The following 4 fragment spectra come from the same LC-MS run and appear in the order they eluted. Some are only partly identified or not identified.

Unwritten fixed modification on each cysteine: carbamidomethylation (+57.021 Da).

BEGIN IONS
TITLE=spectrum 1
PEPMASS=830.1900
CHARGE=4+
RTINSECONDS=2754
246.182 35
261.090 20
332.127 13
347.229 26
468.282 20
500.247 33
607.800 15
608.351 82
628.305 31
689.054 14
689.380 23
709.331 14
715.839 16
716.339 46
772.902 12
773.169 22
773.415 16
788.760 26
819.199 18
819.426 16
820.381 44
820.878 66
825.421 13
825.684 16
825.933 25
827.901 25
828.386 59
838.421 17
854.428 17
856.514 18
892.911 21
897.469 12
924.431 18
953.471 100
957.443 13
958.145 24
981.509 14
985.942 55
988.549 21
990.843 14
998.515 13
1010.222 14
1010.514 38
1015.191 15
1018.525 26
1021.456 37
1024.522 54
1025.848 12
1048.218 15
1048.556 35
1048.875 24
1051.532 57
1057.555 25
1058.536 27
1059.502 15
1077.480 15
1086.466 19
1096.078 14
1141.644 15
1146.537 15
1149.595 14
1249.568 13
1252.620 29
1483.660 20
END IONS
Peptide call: IDRDQPLN[+0.9840]GLELGERPAPEARPGWTTVTVK via the M+1 peak
How sure: moderate
Fragment assignments: 246.182 (y2) | 347.229 (y3) | 500.247 (b4) | 608.351 (y11^2+) | 628.305 (b5) | 689.054 (y19^3+) | 788.760 (y22^3+) | 825.684 (precursor-17^4+) | 825.933 (precursor-17^4+ 13C) | 953.471 (b8) | 988.549 (y9) | 990.843 (b27^3+) | 1024.522 (b28^3+) | 1051.532 (b19^2+) | 1057.555 (b29^3+) | 1252.620 (b11)

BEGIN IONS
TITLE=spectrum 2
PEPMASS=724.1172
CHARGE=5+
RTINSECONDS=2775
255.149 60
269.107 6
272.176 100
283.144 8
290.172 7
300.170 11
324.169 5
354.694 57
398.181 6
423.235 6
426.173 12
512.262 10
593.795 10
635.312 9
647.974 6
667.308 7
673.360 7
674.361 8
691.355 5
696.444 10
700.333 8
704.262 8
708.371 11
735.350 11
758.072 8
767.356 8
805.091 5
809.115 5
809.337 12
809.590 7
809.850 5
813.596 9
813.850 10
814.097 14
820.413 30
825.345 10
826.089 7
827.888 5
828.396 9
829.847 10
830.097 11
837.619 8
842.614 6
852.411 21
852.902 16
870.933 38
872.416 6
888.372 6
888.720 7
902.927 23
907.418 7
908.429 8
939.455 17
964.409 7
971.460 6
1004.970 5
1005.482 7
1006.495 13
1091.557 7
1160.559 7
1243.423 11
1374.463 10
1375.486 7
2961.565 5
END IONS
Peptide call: WISSNHYDCSYEMHTGLAEM[+15.9949]YVTDERFTR via the M+2 peak
How sure: strong
Calculated monoisotopic mass: 3613.5337 Da | Residues whose order the peaks leave open: W1-I2, S3-M13, G16-L17, A18-E19, V22-D24, F27-R29
Fragment assignments: 272.176 (a2) | 290.172 (y4^2+) | 300.170 (b2) | 354.694 (y5^2+) | 423.235 (y3) | 426.173 (internal SSNH) | 512.262 (y8^2+) | 593.795 (y9^2+) | 635.312 (y10-64^2+) | 647.974 (y16^3+) | 667.308 (y10^2+) | 691.355 (y5-17) | 708.371 (y5) | 735.350 (y12-64^2+) | 767.356 (y12^2+) | 852.411 (y14^2+) | 870.933 (y15-64^2+) | 902.927 (y15^2+) | 907.418 (y7-17) | 908.429 (y7-17 13C) | 939.455 (y16-64^2+) | 971.460 (y16^2+) | 1006.495 (y8-17)

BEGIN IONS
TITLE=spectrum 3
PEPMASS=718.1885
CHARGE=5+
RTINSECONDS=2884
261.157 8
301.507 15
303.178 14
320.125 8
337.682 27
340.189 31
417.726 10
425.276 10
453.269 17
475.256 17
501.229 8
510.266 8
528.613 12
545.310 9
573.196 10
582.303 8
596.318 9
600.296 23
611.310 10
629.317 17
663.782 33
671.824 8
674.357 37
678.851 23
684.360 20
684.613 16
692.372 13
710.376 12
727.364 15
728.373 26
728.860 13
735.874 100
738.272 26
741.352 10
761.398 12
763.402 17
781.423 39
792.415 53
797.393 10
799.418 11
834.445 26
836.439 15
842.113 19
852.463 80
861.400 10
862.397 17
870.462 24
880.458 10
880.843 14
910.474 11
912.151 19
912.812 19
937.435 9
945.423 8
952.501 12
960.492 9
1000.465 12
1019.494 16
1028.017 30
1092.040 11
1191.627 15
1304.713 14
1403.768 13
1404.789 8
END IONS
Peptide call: GTLTHTVAAPIEIVKGEEGVLNVTRPNDERQNK via the M+1 peak
How sure: very strong
Calculated monoisotopic mass: 3584.8911 Da | From protein: Large ribosomal subunit protein uL6 (rplF, A0ABY6IA43) | Location: 31-63 | Residues whose order the peaks leave open: G1-H5, G16-E18, T24-R25, P26-D28, R30-Q31, N32-K33
Fragment assignments: 261.157 (y2) | 337.682 (y5^2+) | 417.726 (b9-18^2+) | 453.269 (internal PIEI) | 475.256 (b10^2+) | 510.266 (b5) | 528.613 (y13^3+) | 545.310 (y4) | 596.318 (b12^2+) | 611.310 (b6) | 629.317 (y10^2+) | 674.357 (y5) | 678.851 (y11^2+) | 692.372 (b7-18) | 710.376 (b7) | 727.364 (y12-17^2+) | 728.373 (y19^3+) | 735.874 (y12^2+) | 761.398 (y20^3+) | 763.402 (b8-18) | 781.423 (b8) | 792.415 (y13^2+) | 834.445 (b9-18) | 842.113 (y22^3+) | 852.463 (b9) | 870.462 (y15^2+) | 912.151 (y24^3+) | 952.501 (b19^2+) | 1000.465 (y8) | 1019.494 (y18-17^2+) | 1028.017 (y18^2+) | 1191.627 (b12) | 1304.713 (b13) | 1403.768 (b14)

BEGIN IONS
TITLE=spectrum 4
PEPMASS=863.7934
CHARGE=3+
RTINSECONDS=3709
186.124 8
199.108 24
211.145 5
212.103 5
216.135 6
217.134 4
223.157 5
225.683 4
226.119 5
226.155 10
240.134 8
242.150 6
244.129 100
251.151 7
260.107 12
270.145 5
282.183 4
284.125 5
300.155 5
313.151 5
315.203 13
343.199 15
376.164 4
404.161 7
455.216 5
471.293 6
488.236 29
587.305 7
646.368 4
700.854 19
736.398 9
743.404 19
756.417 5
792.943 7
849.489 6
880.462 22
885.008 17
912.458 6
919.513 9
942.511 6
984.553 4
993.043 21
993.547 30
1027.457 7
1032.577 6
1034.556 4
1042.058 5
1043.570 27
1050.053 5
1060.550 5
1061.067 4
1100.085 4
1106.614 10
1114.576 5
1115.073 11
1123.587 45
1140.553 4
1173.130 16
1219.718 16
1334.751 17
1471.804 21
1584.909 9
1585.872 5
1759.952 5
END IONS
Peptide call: SGVVCTTDALLHDLLLHRVPKDE via the M+1 peak
How sure: very strong
Calculated monoisotopic mass: 2587.3428 Da | Residues whose order the peaks leave open: S1-V3, P20-E23
Fragment assignments: 216.135 (a3) | 223.157 (internal LH-28) | 226.119 (b3-18) | 226.155 (internal PK) | 244.129 (b3) | 251.151 (internal LH) | 260.107 (internal VC) | 300.155 (internal DAL) | 315.203 (a4) | 343.199 (b4) | 488.236 (y4) | 587.305 (y5) | 736.398 (y12^2+) | 743.404 (y6) | 792.943 (y13^2+) | 849.489 (y14^2+) | 880.462 (y7) | 885.008 (y15^2+) | 942.511 (y16^2+) | 993.043 (y17^2+) | 993.547 (y8) | 1034.556 (y18-18^2+) | 1042.058 (b19-18^2+) | 1043.570 (y18^2+) | 1114.576 (y19-18^2+) | 1115.073 (y19-17^2+) | 1123.587 (y19^2+) | 1173.130 (y20^2+) | 1219.718 (y10) | 1334.751 (y11) | 1471.804 (y12) | 1584.909 (y13)

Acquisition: Sample species: Streptomyces peucetius subsp. caesius. The digestion used trypsin. Acquired on Q Exactive HF with HCD.